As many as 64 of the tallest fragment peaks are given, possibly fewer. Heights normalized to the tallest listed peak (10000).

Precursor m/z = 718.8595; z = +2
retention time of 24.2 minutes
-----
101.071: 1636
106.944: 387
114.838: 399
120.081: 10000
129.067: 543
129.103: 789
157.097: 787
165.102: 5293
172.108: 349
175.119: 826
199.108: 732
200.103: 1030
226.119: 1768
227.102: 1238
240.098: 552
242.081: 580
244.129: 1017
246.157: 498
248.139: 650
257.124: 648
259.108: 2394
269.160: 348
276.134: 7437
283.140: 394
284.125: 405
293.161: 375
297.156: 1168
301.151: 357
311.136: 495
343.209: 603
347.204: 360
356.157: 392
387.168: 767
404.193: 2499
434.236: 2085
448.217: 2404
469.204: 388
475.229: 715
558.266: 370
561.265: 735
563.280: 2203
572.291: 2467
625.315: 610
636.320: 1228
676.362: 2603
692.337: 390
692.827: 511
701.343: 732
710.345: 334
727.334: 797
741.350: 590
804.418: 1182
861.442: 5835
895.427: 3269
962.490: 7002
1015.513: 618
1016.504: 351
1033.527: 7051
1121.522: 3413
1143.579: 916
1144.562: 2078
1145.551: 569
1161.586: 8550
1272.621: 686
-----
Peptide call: FQQATGQLESTAR - secure, 99%
Precursor mass error: -0.8 ppm | Explained intensity: 70% | Bonds covered: 11 of 12 | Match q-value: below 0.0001 | Organism: Paracoccus denitrificans
Peak labels:
-----
101.071: 1636 (imm(Q))
106.944: 387 (?)
114.838: 399 (?)
120.081: 10000 (imm(F))
129.067: 543 (?)
129.103: 789 (?)
157.097: 787 (?)
165.102: 5293 (?)
172.108: 349 (int(QA-CO))
175.119: 826 (y1)
199.108: 732 (?)
200.103: 1030 (int(QA))
226.119: 1768 (?)
227.102: 1238 (?)
240.098: 552 (?)
242.081: 580 (?)
244.129: 1017 (?)
246.157: 498 (y2)
248.139: 650 (a2)
257.124: 648 (int(QQ))
259.108: 2394 (b2-NH3)
269.160: 348 (?)
276.134: 7437 (b2)
283.140: 394 (int(QAT-H2O))
284.125: 405 (?)
293.161: 375 (?)
297.156: 1168 (?)
301.151: 357 (int(QAT))
311.136: 495 (?)
343.209: 603 (?)
347.204: 360 (y3)
356.157: 392 (?)
387.168: 767 (b3-NH3)
404.193: 2499 (b3)
434.236: 2085 (y4)
448.217: 2404 (?)
469.204: 388 (?)
475.229: 715 (b4)
558.266: 370 (b5-H2O)
561.265: 735 (?)
563.280: 2203 (y5)
572.291: 2467 (y11-H2O^2)
625.315: 610 (?)
636.320: 1228 (y12-H2O^2)
676.362: 2603 (y6)
692.337: 390 (?)
692.827: 511 (?)
701.343: 732 (?)
710.345: 334 (precursor-NH3^2)
727.334: 797 (?)
741.350: 590 (?)
804.418: 1182 (y7)
861.442: 5835 (y8)
895.427: 3269 (?)
962.490: 7002 (y9)
1015.513: 618 (y10-H2O)
1016.504: 351 (y10-NH3)
1033.527: 7051 (y10)
1121.522: 3413 (?)
1143.579: 916 (y11-H2O)
1144.562: 2078 (y11-NH3)
1145.551: 569 (?)
1161.586: 8550 (y11)
1272.621: 686 (y12-NH3)
-----
Probable second peptide in the scan: GVSAPEPAGPDDAPR, charge 2, m/z 718.34; its peaks: 157.097 b2; 244.129 b3; 343.209 y3; 727.334 y7; 895.427 y9; 1121.522 y11

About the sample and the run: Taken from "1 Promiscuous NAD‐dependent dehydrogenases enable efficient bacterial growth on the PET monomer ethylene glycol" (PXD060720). The sample was taken from Paracoccus denitrificans SD1. The sample: material: cells. Proteolysis was carried out with trypsin. How were the spectra acquired? On Orbitrap Exploris 480, using HCD.